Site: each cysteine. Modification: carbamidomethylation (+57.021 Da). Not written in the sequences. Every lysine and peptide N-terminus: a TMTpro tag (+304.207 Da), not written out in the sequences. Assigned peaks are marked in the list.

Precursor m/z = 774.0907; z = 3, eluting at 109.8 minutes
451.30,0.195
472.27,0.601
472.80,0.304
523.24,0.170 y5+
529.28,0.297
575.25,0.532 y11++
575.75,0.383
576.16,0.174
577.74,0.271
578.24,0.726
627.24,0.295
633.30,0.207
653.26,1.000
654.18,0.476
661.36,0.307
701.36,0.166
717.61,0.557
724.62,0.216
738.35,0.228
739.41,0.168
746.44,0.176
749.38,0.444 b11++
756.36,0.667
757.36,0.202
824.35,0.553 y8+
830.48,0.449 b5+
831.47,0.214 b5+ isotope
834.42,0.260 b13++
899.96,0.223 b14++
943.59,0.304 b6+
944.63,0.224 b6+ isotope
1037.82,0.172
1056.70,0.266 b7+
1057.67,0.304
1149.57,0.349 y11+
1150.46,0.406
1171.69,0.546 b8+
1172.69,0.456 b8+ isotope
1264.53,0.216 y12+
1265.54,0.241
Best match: IALDLLLDPDIGIMSM(ox)GGR
Estimated confidence: 85%
Also possible: IALDLLLDPDIGIM(ox)SMGGR (prob. 5%)
Modifications: oxidation on M16 | Formula: C95[13C]7H175N23[15N]2O31S2 | Error: -0.0 ppm | Matched intensity: 37% | Cleavages seen: 7 of 18 | From protein: Protein PhoH2 (KY5_5154, A0A291QEY8) | Protein positions: 295-313

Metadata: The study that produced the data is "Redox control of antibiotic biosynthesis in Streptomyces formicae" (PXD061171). Species sampled: Streptomyces formicae. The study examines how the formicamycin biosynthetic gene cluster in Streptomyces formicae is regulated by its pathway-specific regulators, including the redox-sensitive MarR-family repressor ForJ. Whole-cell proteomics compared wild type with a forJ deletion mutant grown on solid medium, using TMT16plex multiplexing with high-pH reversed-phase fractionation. The sample: material: whole-cell biomass; medium: SFM agar; time: 5 days growth. The peptides result from digestion with trypsin. Precursors were fragmented using CID; instrument: Orbitrap Eclipse. Expect fragment mass errors of up to 0.5 m/z.